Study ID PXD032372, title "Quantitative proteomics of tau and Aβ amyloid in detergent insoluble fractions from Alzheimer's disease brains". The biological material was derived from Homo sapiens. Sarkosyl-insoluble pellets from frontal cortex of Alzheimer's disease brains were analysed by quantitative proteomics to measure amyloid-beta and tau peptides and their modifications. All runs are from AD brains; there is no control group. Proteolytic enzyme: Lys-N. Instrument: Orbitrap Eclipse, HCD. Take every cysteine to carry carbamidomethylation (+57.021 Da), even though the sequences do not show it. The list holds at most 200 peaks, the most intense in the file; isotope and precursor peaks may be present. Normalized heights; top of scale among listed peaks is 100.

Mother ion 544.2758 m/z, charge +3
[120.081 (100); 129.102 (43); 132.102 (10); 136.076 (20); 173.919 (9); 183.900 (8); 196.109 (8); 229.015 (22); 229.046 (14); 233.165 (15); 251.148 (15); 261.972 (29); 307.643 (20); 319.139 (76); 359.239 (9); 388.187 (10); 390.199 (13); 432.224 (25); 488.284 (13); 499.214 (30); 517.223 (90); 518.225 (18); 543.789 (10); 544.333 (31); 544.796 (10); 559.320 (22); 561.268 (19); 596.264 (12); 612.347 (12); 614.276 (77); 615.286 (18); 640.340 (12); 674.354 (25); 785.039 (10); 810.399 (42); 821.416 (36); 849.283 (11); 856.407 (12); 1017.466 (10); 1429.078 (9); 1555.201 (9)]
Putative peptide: KGSDEPPVFLEIHY - 0.99
Calculated monoisotopic mass: 1629.8039 Da
Precursor error: +1.0 ppm
Explained intensity: 63%
Protein match: Cytosol aminopeptidase (LAP3, P28838)
Protein's organism: Homo sapiens
Neutral mass: 1629.806 Da
Residues whose order the peaks leave open: K1-D4, P7-V8, H13-Y14
Interpreted peaks:
- immonium F, 120.08
- b5, 517.22
- b6, 614.28
- y2, 319.14
- b8, 810.40
- y6, 821.42
- b5-H2O, 499.21
- y3, 432.22
- y5, 674.35
- immonium Y, 136.08
- b6++, 307.64
- y4, 561.27
- b5 isotope, 518.23
- internal IH, 251.15
- b6-H2O, 596.26
- b4, 388.19